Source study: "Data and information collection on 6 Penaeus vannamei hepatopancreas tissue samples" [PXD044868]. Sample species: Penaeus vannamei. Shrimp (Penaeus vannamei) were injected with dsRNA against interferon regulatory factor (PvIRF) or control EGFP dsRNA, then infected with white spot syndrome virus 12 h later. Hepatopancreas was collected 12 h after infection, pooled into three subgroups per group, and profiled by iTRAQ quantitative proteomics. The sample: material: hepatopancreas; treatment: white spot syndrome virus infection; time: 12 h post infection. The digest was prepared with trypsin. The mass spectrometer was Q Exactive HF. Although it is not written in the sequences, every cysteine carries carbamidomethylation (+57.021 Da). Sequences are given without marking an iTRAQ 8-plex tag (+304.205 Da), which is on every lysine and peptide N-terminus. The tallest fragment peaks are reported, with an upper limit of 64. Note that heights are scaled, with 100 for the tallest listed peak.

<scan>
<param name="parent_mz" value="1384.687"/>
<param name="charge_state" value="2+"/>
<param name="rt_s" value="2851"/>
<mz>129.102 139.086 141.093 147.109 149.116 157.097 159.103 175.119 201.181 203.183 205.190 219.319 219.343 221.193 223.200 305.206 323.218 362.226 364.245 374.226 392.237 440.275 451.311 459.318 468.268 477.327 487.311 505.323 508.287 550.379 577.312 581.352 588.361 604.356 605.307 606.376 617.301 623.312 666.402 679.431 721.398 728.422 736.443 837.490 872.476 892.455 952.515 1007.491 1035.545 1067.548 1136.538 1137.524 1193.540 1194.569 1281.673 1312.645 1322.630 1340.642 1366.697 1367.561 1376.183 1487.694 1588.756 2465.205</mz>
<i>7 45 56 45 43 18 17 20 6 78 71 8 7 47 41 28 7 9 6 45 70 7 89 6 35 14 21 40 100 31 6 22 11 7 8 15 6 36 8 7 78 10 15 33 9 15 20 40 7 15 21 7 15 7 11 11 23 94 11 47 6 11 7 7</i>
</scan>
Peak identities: 1340.642 [b10], 451.311 [y1], 721.398 [b4], 392.237 [b1], 505.323 [b2], 1007.491 [b7], 837.490 [y5], 550.379 [y2], 1322.630 [b10-H2O], 487.311 [b2-H2O], 1136.538 [b8], 952.515 [y6], 736.443 [y4], 1067.548 [y7], 1193.540 [b9], 892.455 [b6], 606.376 [b3], 477.327 [a2], 1281.673 [y9], 1487.694 [b11], 588.361 [b3-H2O], 679.431 [y3], 1588.756 [b12], 1376.183 [prec-NH3++], 364.245 [a1]
Candidate sequences:
1) SITDGNDEGFFTIDDTGEVK | 0.99
PTMs: only the fixed ones
Chemical formula: C106[13C]14H186N28[15N]2O44
Monoisotopic mass: 2767.3650 Da
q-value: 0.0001
Measured neutral mass: 2767.359 Da
Specificity: one end was not made by the enzyme
Order not fixed by the main ion series: G5-N6